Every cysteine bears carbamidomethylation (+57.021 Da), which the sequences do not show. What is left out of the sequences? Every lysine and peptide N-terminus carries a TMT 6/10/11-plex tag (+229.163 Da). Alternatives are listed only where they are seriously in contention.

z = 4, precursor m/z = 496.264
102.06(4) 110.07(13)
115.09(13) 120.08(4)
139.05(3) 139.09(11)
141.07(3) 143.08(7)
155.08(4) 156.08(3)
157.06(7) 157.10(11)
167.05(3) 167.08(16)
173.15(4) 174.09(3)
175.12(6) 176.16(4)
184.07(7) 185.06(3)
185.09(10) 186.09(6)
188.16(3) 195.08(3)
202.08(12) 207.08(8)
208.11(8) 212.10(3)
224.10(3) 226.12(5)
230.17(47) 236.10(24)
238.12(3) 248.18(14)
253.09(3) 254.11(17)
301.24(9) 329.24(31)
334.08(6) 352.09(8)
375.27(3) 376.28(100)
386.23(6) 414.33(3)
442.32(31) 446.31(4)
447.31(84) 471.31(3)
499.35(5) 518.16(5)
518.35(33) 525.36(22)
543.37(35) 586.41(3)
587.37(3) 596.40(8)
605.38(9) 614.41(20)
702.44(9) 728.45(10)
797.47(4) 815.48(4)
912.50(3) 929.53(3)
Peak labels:
mz,ion
376.28,y1 +K
447.31,y2 +A
518.35,y3 +A
605.38,y4 +S
702.44,y5 +P
329.24,b1 +V
442.32,b2 +L
543.37,b3 +T
614.41,b4 +A
728.45,b5 +N
815.48,b6 +S
929.53,b7 +N
587.37,y4-H2O
386.23,y6-H3PO4++
525.36,b3-H2O
596.40,b4-H2O
797.47,b6-H2O
912.50,b7-NH3
301.24,a1
414.33,a2
586.41,a4
115.09,int. AA-CO
143.08,int. AA
157.10,int. PS-CO
167.08,int. PS-H2O
174.09,int. NS-CO
184.07,int. NS-H2O
185.09,int. PS
186.09,int. AN
202.08,int. NS
212.10,int. NP
334.08,int. PSS(ph)-H2O
352.09,int. PSS(ph)
230.17,tag ion
Sequence: VLTANSNPSS(ph)PSAAK - 0.90; alternatively VLTANSNPS(ph)SPSAAK - 0.05
PTMs: phosphorylation on S10; Molecular formula: C76[13C]8H143N20[15N]2O30P; Explained intensity: 76%; Protein match: MRG/MORF4L-binding protein (MRGBP, Q9NV56); Taxon: Homo sapiens; Observed mass: 1981.027 Da; Order not fixed by the main ion series: P8-S10

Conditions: Material from Homo sapiens was analysed. Recorded for this sample: strain: MCF-7; material: cells; mixed conditions: estrogen; estrogen plus rapamycin. Recorded on Q Exactive.